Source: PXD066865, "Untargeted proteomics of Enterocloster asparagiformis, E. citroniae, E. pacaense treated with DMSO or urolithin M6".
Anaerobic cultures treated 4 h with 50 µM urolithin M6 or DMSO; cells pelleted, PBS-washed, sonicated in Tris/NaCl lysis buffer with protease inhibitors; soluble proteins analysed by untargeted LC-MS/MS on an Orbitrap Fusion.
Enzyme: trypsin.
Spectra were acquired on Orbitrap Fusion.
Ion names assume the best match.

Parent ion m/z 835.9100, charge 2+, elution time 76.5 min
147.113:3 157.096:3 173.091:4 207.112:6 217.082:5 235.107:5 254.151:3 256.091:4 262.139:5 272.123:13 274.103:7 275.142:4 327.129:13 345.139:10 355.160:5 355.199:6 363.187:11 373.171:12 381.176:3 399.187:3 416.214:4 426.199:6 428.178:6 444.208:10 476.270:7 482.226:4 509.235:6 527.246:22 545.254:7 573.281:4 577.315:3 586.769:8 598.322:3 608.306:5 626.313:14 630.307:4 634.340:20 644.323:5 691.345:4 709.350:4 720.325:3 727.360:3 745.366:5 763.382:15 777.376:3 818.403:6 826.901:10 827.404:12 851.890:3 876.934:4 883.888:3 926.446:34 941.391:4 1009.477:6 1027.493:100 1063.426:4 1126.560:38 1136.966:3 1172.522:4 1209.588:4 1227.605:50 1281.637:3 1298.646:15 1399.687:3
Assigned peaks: y1 +K (147.11), y2 +D (262.14), y3 +T (363.19), y4 +L (476.27), y5 +T (577.32), y6 +G (634.34), y7 +E (763.38), y8 +Y (926.45), y9 +T (1027.49), y10 +V (1126.56), y11 +T (1227.61), y12 +A (1298.65), y13 +T (1399.69), b2 +VG (157.10), b3 +D (272.12), b4 +T (373.17), b5 +A (444.21), b6 +T (545.25), b7 +V (644.32), b8 +T (745.37), y9-H2O (1009.48), y11-H2O (1209.59), y13-H2O²⁺ (691.35), b4-H2O (355.16), b5-H2O (426.20), b6-H2O (527.25), b7-H2O (626.31), b8-H2O (727.36), a5 (416.21), precursor-H2O²⁺ (826.90), internal TA (173.09), internal DT (217.08), internal GDT-H2O (256.09), internal GDT (274.10), internal GDTA (345.14), precursor-H2O²⁺+i (827.40)
Assignment: VGDTATVTYEGTLTDK
Probability correct: 0.99
Alternative assignments: none close
Mods: none
Monoisotopic mass: 1669.8047 Da
Mass error: +0.5 ppm
Cleavages seen: 14 of 15
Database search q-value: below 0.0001
Neutral mass: 1669.805 Da